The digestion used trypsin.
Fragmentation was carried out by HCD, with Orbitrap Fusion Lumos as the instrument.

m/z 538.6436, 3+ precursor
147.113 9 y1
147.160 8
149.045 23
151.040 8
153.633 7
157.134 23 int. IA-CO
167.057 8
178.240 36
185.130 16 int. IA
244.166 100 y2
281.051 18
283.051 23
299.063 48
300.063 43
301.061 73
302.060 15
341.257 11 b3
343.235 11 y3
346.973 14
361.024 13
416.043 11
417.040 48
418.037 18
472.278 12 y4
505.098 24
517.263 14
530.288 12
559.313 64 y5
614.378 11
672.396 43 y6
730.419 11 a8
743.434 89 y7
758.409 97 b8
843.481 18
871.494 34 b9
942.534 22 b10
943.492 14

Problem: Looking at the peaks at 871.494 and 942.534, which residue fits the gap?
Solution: For a gap of 71.040, the match is alanine (A), with residue mass 71.037.

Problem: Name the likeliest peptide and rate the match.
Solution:
* KVITSDGGIALSEVPK 0.99